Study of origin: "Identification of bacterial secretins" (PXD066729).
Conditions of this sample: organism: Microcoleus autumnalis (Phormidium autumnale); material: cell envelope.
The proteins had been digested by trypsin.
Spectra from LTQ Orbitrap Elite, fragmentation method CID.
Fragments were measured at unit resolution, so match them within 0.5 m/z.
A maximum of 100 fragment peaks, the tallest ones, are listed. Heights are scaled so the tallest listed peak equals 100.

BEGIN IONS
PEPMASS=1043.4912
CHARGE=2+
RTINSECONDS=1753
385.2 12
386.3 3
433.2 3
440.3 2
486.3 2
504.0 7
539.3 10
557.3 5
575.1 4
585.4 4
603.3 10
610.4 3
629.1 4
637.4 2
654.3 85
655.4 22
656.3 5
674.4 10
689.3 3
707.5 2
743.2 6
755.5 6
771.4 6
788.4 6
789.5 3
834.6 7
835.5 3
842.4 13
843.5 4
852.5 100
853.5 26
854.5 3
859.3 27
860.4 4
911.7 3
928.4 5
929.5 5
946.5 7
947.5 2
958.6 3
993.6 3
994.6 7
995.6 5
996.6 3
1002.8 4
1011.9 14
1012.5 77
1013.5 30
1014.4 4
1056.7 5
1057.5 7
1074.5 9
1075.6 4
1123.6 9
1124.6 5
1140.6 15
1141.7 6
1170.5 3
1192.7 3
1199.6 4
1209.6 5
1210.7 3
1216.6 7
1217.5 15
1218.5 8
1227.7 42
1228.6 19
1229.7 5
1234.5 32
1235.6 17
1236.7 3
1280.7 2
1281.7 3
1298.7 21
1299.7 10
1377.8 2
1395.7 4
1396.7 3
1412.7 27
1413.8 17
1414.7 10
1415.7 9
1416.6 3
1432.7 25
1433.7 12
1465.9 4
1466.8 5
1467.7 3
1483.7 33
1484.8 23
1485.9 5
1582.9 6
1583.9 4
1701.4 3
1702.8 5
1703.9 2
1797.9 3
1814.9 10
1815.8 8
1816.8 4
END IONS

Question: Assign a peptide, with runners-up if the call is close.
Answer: VAM(+15.99)DAVANASQC(+57.02)PTPGDLPR
Probability: 0.99

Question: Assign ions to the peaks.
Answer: 385.2 [y3], 557.3 [y5], 654.3 [y6], 755.5 [y7], 852.5 [y8], 1012.5 [y9], 1140.6 [y10], 1227.7 [y11], 1298.7 [y12], 1412.7 [y13], 1483.7 [y14], 1582.9 [y15], 958.6 [y18++], 433.2 [b4], 603.3 [b6], 674.4 [b7], 788.4 [b8], 859.3 [b9], 946.5 [b10], 1074.5 [b11], 1234.5 [b12], 1432.7 [b14], 1814.9 [b18], 539.3 [y5-H2O], 637.4 [y6-NH3], 1123.6 [y10-NH3], 1209.6 [y11-H2O], 1280.7 [y12-H2O], 1281.7 [y12-NH3], 1395.7 [y13-NH3], 1466.8 [y14-NH3], 486.3 [b5-H2O], 585.4 [b6-H2O], 771.4 [b8-NH3], 842.4 [b9-NH3], 928.4 [b10-H2O], 929.5 [b10-NH3], 1057.5 [b11-NH3], 1216.6 [b12-H2O], 1217.5 [b12-NH3], 1797.9 [b18-NH3], 386.3 [y3 13C], 655.4 [y6 13C], 789.5 [b8 13C], 843.5 [b9-NH3 13C], 853.5 [y8 13C], 860.4 [b9 13C], 947.5 [b10 13C], 1013.5 [y9 13C], 1075.6 [b11 13C], 1124.6 [y10-NH3 13C], 1141.7 [y10 13C], 1218.5 [b12-NH3 13C], 1228.6 [y11 13C], 1235.6 [b12 13C], 1299.7 [y12 13C], 1396.7 [y13-NH3 13C], 1413.8 [y13 13C], 1433.7 [b14 13C], 1467.7 [y14-NH3 13C], 1484.8 [y14 13C], 1583.9 [y15 13C], 1815.8 [b18 13C]

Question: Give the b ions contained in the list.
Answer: b4, b6, b7, b8, b9, b10, b11, b12, b14 and b18.